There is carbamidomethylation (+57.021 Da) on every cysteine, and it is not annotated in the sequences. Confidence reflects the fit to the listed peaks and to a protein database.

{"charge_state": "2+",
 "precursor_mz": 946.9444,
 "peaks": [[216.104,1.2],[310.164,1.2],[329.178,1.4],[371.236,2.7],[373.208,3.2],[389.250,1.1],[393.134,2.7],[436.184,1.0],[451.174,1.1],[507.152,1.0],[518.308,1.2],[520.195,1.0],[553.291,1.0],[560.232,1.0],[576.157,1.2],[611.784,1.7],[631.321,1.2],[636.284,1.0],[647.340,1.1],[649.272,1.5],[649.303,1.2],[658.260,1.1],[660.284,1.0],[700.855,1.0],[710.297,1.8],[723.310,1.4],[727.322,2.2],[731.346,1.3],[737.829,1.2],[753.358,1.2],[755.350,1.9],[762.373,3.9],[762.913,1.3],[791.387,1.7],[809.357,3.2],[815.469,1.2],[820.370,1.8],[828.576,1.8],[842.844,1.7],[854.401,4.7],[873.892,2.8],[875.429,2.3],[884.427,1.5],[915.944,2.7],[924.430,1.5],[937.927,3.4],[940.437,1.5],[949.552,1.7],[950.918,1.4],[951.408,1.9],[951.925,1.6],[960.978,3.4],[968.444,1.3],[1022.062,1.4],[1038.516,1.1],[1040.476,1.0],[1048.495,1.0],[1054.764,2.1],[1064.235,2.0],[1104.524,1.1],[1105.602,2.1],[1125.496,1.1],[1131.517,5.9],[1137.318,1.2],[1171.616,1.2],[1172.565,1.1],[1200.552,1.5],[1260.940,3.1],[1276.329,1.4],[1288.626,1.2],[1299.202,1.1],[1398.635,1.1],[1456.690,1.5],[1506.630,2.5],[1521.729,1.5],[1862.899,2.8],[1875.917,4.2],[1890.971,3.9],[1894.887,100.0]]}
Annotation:
854.401  y7
968.444  y8
1131.517  y9
809.357  y13++
389.250  b3
647.340  b5
762.373  b6
873.892  b14++
951.408  y8-NH3
937.927  prec-H2O++
Candidates:
  FKLEEN(deam)YNMNDALYK, possible
Precursor neutral mass: 1891.874 Da

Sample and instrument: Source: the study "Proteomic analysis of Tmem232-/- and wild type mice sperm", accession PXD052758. The sample derives from Mus musculus. Sample conditions: material: sperm from caudal epididymis; time: 8 weeks old; multiplexed genotypes: Tmem232 knockout and wild type. Digestion enzyme: trypsin. Mass spectrometer used: timsTOF Pro. These are deconvoluted peaks, so an ion of higher charge, the precursor included, can appear at its 1+ m/z.